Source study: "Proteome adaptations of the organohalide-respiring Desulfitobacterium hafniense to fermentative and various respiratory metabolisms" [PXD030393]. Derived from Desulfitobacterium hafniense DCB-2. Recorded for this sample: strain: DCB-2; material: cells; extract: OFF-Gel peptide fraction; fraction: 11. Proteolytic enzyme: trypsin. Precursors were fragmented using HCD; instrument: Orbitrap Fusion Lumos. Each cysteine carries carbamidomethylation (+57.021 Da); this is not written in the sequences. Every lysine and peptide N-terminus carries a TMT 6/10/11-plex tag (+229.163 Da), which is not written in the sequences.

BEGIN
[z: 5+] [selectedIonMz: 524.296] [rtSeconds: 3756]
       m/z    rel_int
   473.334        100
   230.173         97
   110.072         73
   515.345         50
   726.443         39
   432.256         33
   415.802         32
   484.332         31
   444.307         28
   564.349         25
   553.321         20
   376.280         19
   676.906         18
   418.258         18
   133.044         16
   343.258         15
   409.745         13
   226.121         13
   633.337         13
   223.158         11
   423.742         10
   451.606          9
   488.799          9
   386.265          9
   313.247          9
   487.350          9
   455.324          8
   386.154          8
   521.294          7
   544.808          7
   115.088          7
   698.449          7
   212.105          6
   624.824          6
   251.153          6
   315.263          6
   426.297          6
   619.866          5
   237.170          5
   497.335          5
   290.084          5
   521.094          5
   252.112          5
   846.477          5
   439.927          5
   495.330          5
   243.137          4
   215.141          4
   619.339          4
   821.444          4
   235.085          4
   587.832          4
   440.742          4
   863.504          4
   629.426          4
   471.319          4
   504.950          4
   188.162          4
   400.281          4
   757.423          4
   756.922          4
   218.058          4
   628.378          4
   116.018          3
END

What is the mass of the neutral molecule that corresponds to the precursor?
With 1.00728 as the proton mass, (m/z − 1.00728) × 5 = 2616.444 Da.

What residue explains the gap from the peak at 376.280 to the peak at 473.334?
Spacing 97.054 -> proline (P), residue mass 97.053.

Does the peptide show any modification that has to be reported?
No, none to report.

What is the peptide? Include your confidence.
{"LTAPNHIECPQCHKPK": "very strong"}

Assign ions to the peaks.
[(376.28, "y1"), (473.33, "y2"), (237.17, "y2++"), (415.80, "y3++"), (484.33, "y4++"), (564.35, "y5++"), (628.38, "y6++"), (676.91, "y7++"), (451.61, "y7+++"), (756.92, "y8++"), (504.95, "y8+++"), (821.44, "y9++"), (343.26, "b1"), (444.31, "b2"), (515.35, "b3"), (726.44, "b5"), (863.50, "b6"), (432.26, "b6++"), (488.80, "b7++"), (553.32, "b8++"), (633.34, "b9++"), (455.32, "y2-H2O"), (619.87, "y6-NH3++"), (426.30, "b2-H2O"), (497.34, "b3-H2O"), (846.48, "b6-NH3"), (423.74, "b6-NH3++"), (544.81, "b8-NH3++"), (624.82, "b9-NH3++"), (315.26, "a1"), (487.35, "a3"), (698.45, "a5"), (212.11, "internal PN"), (215.14, "internal IE-CO"), (223.16, "internal HI-CO"), (226.12, "internal PQ"), (243.14, "internal IE"), (251.15, "internal HI"), (252.11, "internal NH"), (290.08, "internal EC"), (386.15, "internal CPQ"), (495.33, "internal HK"), (110.07, "immonium H"), (133.04, "immonium C(cam)"), (230.17, "tag ion"), (757.42, "y8++ isotope")]

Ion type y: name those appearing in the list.
y1, y2, y3, y4, y5, y6, y7, y8 and y9.

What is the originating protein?
Large ribosomal subunit protein bL32 (rpmF, Q24U37), residues 22 to 37.

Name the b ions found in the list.
b1, b2, b3, b5, b6, b7, b8 and b9.